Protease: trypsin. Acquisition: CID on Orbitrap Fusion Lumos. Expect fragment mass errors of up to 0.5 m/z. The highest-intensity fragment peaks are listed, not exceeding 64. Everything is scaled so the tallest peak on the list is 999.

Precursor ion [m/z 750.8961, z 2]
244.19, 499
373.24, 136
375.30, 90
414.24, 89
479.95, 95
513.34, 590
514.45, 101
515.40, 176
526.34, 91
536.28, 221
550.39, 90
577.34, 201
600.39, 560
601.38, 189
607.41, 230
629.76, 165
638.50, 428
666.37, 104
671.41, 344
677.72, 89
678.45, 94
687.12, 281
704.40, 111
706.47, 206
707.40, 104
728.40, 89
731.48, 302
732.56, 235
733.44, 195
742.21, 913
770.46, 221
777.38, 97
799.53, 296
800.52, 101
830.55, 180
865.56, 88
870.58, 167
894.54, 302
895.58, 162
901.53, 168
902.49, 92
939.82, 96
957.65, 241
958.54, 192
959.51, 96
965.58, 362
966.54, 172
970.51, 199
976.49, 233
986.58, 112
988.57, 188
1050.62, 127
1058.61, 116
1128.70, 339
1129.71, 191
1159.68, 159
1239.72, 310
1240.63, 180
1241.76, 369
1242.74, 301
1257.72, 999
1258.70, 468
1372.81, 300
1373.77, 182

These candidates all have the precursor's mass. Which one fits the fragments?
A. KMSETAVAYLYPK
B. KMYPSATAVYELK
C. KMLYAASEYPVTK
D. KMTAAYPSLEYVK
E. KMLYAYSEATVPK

E, peptide KMLYAYSEATVPK. Match counts for b and y ions: 9 for A, 7 for B, 12 for C, 5 for D and 17 for E.

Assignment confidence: 0.99
Peaks accounted for: 244.19: y2; 373.24: b3; 515.40: y5; 536.28: b4; 607.41: b5; 687.12: y12++; 731.48: y7; 742.21: precursor-H2O++; 770.46: b6; 894.54: y8; 895.58: y8 iso1; 965.58: y9; 966.54: y9 iso1; 986.58: b8; 1128.70: y10; 1129.71: y10 iso1; 1239.72: b11-H2O; 1241.76: y11; 1242.74: y11 iso1; 1257.72: b11; 1258.70: b11 iso1; 1372.81: y12; 1373.77: y12 iso1